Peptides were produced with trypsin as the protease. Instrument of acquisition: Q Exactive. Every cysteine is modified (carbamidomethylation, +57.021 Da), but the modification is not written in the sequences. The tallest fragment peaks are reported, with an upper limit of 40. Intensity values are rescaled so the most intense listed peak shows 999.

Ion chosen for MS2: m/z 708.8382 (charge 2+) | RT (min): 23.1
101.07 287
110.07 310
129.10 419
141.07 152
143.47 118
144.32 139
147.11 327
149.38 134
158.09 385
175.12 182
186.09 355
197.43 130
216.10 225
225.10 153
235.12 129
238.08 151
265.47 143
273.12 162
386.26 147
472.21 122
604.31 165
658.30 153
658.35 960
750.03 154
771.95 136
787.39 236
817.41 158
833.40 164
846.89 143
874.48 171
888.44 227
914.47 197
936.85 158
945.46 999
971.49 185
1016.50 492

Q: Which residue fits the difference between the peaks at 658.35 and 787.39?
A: The distance between the peaks is 129.04, which fits the residue mass of glutamate (E), 129.04.

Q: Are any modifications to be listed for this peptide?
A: No, none to report.

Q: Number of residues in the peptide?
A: It contains 14 residues.

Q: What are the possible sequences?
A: NASQAGTEPSDAIR
Est. probability: 99%

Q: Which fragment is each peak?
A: 101.07 = Imm-Q, 158.09 = a2, 175.12 = y1, 186.09 = b2, 216.10 = int. SQ, 273.12 = b3, 472.21 = b5, 658.35 = y6, 787.39 = y7, 888.44 = y8, 945.46 = y9, 1016.50 = y10